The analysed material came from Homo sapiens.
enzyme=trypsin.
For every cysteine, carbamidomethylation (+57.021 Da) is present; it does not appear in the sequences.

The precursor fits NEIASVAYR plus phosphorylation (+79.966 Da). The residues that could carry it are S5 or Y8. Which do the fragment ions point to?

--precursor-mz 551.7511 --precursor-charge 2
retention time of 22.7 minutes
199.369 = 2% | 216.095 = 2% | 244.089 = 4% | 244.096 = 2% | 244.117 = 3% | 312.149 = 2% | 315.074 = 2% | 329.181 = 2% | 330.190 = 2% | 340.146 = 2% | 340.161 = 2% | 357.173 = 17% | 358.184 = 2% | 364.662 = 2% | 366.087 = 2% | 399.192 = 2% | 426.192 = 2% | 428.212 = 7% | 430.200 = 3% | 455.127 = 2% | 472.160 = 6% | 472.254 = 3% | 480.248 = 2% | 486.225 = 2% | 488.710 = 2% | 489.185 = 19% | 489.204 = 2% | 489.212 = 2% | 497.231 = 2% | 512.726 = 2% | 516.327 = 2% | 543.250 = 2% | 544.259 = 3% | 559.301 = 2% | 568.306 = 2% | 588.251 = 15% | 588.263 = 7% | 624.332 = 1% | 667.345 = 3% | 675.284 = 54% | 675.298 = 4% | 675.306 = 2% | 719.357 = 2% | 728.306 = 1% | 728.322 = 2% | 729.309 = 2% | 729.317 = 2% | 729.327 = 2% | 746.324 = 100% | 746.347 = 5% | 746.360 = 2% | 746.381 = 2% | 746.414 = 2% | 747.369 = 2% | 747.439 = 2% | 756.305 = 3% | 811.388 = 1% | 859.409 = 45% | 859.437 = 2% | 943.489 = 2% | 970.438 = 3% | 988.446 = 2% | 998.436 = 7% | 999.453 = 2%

It is Y8, and not S5, that fits y3 at 489.185 and y4 at 588.251. Site: Y8. Peptide: NEIASVAY(+79.97)R.

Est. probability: 99%
Annotated peaks: 489.185 y3 | 588.251 y4 | 675.284 y5 | 746.324 y6 | 859.409 y7 | 430.200 y7++ | 988.446 y8 | 244.096 b2 | 357.173 b3 | 428.212 b4 | 472.160 y3-NH3 | 728.306 y6-H2O | 729.309 y6-NH3 | 364.662 y6-H2O++ | 970.438 y8-H2O | 340.146 b3-NH3 | 497.231 b5-H2O | 667.345 b7-H2O | 216.095 a2 | 329.181 a3 | 315.074 AY(+79.97) internal